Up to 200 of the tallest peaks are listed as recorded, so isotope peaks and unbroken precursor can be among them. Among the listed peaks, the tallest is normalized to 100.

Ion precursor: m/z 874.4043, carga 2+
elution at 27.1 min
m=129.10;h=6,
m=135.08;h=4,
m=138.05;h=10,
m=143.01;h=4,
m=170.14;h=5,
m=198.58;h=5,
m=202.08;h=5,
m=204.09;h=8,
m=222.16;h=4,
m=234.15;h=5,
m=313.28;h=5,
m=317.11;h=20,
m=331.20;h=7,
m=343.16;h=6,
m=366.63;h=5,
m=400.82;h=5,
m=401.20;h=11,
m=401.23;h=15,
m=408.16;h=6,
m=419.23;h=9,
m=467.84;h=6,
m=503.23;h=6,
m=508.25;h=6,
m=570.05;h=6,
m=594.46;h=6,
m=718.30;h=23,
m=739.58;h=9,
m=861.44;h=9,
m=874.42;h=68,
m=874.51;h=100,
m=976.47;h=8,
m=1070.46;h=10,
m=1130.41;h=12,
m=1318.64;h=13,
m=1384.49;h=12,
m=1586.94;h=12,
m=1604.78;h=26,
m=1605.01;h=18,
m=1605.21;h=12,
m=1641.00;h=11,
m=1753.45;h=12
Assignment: SNDLDNLDKNEQQSK
Assignment confidence: very likely
PTMs: none; Theoretical neutral mass: 1746.8020 Da; Precursor mass error: -4.6 ppm; Share of listed intensity explained: 12%; Cleavages seen: 6 of 14; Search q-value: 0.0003; Protein match: Rgpr-related (A0A3Q0KKE7); Location: 1355-1369; Neutral mass: 1746.794 Da
Peaks accounted for: y1-H2O (129.10) | b2 (202.08) | y2 (234.15) | b3 (317.11) | y7 (861.44) | y8 (976.47) | y11 (1318.64)

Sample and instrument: The specimen is from Schistosoma mansoni. Reanalysis of shotgun proteomics data from dissected esophageal fragments of adult Schistosoma mansoni worms, aimed at characterising esophageal gland proteins (such as MEG proteins) as potential vaccine antigens. The original design compared esophageal fragments with the posterior male body as a reference proteome. Recorded for this sample: material: esophageal fragment of adult worm; time: adult, 45 days after mouse infection. Proteins were cut into peptides with trypsin. Spectrometer: Q Exactive HF.